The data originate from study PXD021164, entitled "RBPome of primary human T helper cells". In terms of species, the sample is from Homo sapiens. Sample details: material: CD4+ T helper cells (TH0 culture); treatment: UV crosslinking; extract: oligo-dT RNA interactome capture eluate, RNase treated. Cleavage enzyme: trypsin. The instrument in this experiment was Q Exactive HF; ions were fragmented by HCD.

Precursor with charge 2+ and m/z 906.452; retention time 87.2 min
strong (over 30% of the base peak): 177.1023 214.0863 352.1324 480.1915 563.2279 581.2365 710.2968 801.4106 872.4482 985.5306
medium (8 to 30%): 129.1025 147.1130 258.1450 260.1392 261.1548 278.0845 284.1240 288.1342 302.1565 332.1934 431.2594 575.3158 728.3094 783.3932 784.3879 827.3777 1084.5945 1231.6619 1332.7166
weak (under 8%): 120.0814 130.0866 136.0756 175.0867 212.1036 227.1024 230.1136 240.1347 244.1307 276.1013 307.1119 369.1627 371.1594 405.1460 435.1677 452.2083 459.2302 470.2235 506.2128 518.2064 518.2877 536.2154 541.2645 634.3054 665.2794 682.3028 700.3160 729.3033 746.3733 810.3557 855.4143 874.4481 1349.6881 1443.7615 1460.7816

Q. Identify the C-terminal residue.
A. K (lysine).

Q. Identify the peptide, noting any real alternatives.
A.
- (cam)-FM(ox)QTFVLAPEGSVANK: highly likely

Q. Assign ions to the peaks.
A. immonium F at 120.0814 | y1-H2O at 129.1025 | y1-NH3 at 130.0866 | y1 at 147.1130 | a1 at 177.1023 | QT-H2O internal at 212.1036 | PE internal at 227.1024 | QT internal at 230.1136 | SVA-H2O internal at 240.1347 | y2-NH3 at 244.1307 | SVA internal at 258.1450 | y2 at 261.1548 | M(ox)Q internal at 276.1013 | PEG internal at 284.1240 | b2-CH4SO at 288.1342 | y3 at 332.1934 | b2 at 352.1324 | PEGS internal at 371.1594 | y4 at 431.2594 | PEGSV internal at 470.2235 | b3 at 480.1915 | y5 at 518.2877 | PEGSVA internal at 541.2645 | b4-H2O at 563.2279 | y6 at 575.3158 | b4 at 581.2365 | a5 at 700.3160 | b5-H2O at 710.2968 | b5 at 728.3094 | y8-H2O at 783.3932 | y8-NH3 at 784.3879 | y8 at 801.4106 | b6-NH3 at 810.3557 | b6 at 827.3777 | y9-NH3 at 855.4143 | y9 at 872.4482 | y10 at 985.5306 | y11 at 1084.5945 | y12 at 1231.6619 | y13 at 1332.7166 | y14-NH3 at 1443.7615 | y14 at 1460.7816

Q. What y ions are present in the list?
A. y1, y2, y3, y4, y5, y6, y8, y9, y10, y11, y12, y13 and y14.

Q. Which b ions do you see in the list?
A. b2, b3, b4, b5 and b6.